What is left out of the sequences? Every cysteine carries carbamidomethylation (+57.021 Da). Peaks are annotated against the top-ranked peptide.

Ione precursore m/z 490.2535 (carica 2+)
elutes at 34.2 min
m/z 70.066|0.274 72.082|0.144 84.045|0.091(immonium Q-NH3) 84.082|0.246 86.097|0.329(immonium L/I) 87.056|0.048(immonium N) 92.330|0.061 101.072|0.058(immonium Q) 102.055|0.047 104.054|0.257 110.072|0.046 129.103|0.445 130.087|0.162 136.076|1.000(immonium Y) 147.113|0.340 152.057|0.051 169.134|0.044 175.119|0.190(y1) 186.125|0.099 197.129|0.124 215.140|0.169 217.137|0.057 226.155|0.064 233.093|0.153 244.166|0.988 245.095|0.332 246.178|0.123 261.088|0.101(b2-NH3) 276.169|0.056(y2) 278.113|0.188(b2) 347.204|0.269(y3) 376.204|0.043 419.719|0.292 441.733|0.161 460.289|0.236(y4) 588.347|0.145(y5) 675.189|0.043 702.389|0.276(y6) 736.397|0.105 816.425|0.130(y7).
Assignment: YNNQLATR
Assignment confidence: 0.99
Modifications: none
Molecular formula: C41H66N14O14
Monoisotopic mass: 978.4883 Da
Precursor error: +4.2 ppm
Intensity explained: 39%
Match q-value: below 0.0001
Protein match: Integrin alpha-V (Itgav, P43406)
Residues: 234-241
Precursor neutral mass: 978.492 Da
Order not fixed by the main ion series: none

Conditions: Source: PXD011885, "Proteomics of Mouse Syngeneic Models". The sample was prepared from Mus musculus. The enzyme used for digestion was trypsin. Note that the data were acquired on Q Exactive with HCD fragmentation.